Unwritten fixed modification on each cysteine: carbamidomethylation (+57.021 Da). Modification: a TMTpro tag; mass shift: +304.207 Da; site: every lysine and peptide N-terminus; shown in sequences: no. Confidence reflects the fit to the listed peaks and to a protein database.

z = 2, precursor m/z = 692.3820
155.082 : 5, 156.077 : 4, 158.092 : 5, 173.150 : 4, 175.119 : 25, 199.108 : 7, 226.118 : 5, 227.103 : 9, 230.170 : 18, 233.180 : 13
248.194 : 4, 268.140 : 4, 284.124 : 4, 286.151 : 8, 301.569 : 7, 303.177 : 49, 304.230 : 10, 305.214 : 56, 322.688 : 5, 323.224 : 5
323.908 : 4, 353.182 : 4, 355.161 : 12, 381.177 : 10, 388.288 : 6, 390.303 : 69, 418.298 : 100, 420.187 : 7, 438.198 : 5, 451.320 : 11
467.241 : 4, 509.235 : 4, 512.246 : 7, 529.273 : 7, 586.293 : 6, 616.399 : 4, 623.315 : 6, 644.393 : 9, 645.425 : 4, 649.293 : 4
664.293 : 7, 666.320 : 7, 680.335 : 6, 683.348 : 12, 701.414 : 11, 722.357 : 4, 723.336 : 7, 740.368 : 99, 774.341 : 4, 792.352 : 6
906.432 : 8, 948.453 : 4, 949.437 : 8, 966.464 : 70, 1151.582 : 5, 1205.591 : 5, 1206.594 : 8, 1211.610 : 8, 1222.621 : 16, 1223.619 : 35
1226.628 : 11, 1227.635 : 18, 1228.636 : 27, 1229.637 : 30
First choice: LPEGPGPEQR (confidence 0.99)
Molecular formula: C54[13C]7H99N15[15N]2O19
Calculated monoisotopic mass: 1382.7479 Da
Bonds covered: 7 of 9
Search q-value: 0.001
Organism: Rattus norvegicus
Observed mass: 1382.749 Da
Interpreted peaks:
  175.119 y1
  303.177 y2
  529.273 y4
  586.293 y5
  683.348 y6
  740.368 y7
  966.464 y9
  418.298 b1
  644.393 b3
  701.414 b4
  158.092 y1-17
  286.151 y2-17
  512.246 y4-17
  666.320 y6-17
  722.357 y7-18
  723.336 y7-17
  948.453 y9-18
  949.437 y9-17
  390.303 a1
  616.399 a3
  155.082 int. GP
  199.108 int. PE-28
  227.103 int. PE
  284.124 int. PEG
  355.161 int. PEQ
  381.177 int. PEGP
  438.198 int. PEGPG
  509.235 int. PGPEQ
  305.214 intact tag

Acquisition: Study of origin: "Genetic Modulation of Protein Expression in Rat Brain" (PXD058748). Biological source: Rattus norvegicus. Digestion protease: trypsin. Recorded with HCD fragmentation (instrument: Orbitrap Fusion).